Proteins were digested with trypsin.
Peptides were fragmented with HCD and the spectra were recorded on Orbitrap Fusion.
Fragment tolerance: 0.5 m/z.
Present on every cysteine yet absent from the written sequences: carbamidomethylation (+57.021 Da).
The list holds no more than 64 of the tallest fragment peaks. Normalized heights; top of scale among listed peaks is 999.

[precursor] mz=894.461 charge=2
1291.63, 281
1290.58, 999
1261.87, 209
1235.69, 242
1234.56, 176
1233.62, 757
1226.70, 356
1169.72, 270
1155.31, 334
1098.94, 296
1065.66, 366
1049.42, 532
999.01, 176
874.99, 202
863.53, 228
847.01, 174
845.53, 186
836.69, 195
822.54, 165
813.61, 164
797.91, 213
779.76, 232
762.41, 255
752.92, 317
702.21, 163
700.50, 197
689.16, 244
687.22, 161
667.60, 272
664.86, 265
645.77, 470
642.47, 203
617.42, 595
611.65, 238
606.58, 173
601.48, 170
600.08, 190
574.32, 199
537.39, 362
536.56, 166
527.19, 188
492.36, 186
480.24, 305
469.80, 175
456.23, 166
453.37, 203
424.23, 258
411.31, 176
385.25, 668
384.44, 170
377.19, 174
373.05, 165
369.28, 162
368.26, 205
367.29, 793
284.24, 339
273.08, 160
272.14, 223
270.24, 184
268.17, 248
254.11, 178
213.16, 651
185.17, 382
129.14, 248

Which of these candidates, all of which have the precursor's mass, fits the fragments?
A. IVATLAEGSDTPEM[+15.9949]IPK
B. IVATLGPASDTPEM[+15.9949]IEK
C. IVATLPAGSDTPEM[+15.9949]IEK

Choice B (IVATLGPASDTPEM[+15.9949]IEK). Matched b and y ions stand at 8 for A, 14 for B and 12 for C.

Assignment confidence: secure, 99%
Annotation: [(762.41, "y6"), (863.53, "y7"), (1065.66, "y9"), (1233.62, "y11"), (617.42, "y11^2"), (1290.58, "y12"), (645.77, "y12^2"), (752.92, "y14^2"), (213.16, "b2"), (284.24, "b3"), (385.25, "b4"), (129.14, "y1-H2O"), (845.53, "y7-H2O"), (367.29, "b4-H2O"), (480.24, "b5-H2O"), (537.39, "b6-H2O"), (185.17, "a2"), (368.26, "b4-H2O iso1"), (1234.56, "y11 iso1"), (1291.63, "y12 iso1")]